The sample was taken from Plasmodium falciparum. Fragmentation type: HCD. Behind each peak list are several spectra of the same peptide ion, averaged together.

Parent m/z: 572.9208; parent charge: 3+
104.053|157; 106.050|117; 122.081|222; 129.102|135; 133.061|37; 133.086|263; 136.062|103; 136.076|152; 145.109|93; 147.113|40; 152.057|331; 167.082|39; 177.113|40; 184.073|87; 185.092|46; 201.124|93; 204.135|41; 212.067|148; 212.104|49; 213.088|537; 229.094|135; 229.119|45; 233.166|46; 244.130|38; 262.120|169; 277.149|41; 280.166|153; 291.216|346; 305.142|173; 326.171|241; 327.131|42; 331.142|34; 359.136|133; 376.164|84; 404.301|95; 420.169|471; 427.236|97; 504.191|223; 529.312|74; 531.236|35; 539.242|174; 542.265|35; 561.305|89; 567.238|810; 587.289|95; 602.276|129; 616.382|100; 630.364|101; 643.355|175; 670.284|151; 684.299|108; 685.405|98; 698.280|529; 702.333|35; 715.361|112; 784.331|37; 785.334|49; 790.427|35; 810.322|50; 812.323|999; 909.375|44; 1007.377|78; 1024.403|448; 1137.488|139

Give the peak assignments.
106.050: y1 | 305.142: b1 | 420.169: b2 | 567.238: b3 | 698.280: b4 | 812.323: b5 | 909.375: b6 | 1024.403: b7 | 1137.488: b8 | 1007.377: b7-NH3 | 277.149: a1 | 539.242: a3 | 670.284: a4 | 784.331: a5 | 185.092: internal-PD-CO | 201.124: internal-DL-CO | 212.104: internal-NP | 213.088: internal-PD | 229.094: internal-NN | 229.119: internal-DL | 262.120: internal-FN | 326.171: internal-PDL | 327.131: internal-NPD | 376.164: internal-FNN | 587.289: internal-PDLFN | 104.053: immonium M | 145.109: cleaved tag

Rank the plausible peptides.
{"[iTRAQ4plex]-C[Carbamidomethyl]DFMNPDLFNNVS": "99%"}

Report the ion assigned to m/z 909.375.
m/z 909.375 corresponds to b6, i.e. the first 6 residues (CDFMNP), charge 1+.